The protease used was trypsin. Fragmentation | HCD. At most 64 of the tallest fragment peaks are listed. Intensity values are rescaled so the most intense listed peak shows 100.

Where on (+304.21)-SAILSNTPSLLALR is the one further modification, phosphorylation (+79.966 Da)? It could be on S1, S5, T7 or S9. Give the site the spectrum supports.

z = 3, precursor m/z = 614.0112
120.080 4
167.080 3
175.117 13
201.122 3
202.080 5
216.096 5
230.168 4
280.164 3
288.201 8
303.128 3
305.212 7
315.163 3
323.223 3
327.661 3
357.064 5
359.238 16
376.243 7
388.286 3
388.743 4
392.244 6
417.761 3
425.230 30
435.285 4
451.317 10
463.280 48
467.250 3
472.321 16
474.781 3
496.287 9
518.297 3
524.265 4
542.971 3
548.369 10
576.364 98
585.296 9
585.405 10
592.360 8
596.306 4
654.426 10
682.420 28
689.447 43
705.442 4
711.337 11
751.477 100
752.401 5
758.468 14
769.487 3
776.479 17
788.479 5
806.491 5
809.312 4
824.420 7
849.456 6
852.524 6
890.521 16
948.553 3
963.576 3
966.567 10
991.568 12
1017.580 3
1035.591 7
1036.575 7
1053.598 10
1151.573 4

Judged by y7^2 at 425.230, y7 at 849.456 and b7 at 991.568, the fit is to S9 and not to T7. The ions y7^2 at 425.230, b5 at 776.479 and b6 at 890.521 fit S9 and not S5. Checked against b2 at 463.280, b3 at 576.364 and b4 at 689.447: S9 fits, no fit for S1. The modification is on S9: (+304.21)-SAILSNTPS(+79.97)LLALR.

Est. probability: 99%
Ions assigned: 175.117 [y1]; 288.201 [y2]; 359.238 [y3]; 472.321 [y4]; 585.405 [y5]; 752.401 [y6]; 849.456 [y7]; 425.230 [y7^2]; 1151.573 [y10]; 392.244 [b1]; 463.280 [b2]; 576.364 [b3]; 689.447 [b4]; 776.479 [b5]; 890.521 [b6]; 991.568 [b7]; 654.426 [y6-H3PO4]; 751.477 [y7-H3PO4]; 376.243 [y7-H3PO4^2]; 852.524 [y8-H3PO4]; 966.567 [y9-H3PO4]; 524.265 [y9-NH3^2]; 1053.598 [y10-H3PO4]; 758.468 [b5-H2O]; 435.285 [a2]; 548.369 [a3]; 963.576 [a7]; 201.122 [int LS]; 202.080 [int SN]; 216.096 [int NT]; 303.128 [int SNT]; 315.163 [int LSN]; 305.212 [intact tag]